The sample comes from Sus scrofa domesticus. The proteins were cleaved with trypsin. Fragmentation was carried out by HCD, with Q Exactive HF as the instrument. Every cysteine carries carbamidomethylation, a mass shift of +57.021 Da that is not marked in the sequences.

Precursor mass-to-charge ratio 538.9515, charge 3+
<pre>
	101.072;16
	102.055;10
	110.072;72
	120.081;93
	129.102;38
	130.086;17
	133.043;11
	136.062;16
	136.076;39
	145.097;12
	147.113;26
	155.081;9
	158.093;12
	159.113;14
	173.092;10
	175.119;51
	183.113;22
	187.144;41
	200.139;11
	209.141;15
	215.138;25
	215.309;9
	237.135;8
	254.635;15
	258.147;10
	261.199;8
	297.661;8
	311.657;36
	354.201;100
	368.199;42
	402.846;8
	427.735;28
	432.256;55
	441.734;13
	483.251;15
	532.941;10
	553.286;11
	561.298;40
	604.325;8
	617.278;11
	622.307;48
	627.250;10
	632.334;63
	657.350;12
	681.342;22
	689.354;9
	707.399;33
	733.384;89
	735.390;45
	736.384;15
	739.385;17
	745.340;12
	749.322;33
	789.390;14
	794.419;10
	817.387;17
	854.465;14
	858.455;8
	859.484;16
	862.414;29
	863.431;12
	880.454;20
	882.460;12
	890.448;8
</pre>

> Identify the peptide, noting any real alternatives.
HVRDNLFTAESGIR
Certainty: very high

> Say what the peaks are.
175.119: y1 +R, 432.256: y4 +SGI, 561.298: y5 +E, 632.334: y6 +A, 733.384: y7 +T, 880.454: y8 +F, 739.385: y13++, 237.135: b2 +HV, 254.635: b4++ +RD, 622.307: b5 +N, 311.657: b5++, 735.390: b6 +L, 368.199: b6++, 882.460: b7 +F, 441.734: b7++, 158.093: y1-NH3, 863.431: y8-NH3, 681.342: y12-NH3++, 483.251: b8-H2O++, 209.141: a2, 707.399: a6, 854.465: a7, 532.941: p-H2O+++, 145.097: internal-TA-CO, 155.081: internal-TA-H2O, 173.092: internal-TA, 258.147: internal-SGI, 102.055: imm(E), 110.072: imm(H), 120.081: imm(F)

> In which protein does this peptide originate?
Collagen alpha-1(XIV) chain (A0A480LFD9), residues 1137 to 1150; number of other genes with the same peptide: 29.

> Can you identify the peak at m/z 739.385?
The signal at m/z 739.385 is annotated y13++: the last 13 residues (VRDNLFTAESGIR), charge 2+.

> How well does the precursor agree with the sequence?
Calculated m/z 538.9497 implies an error of +3.3 ppm.

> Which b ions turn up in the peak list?
b2, b4, b5, b6 and b7.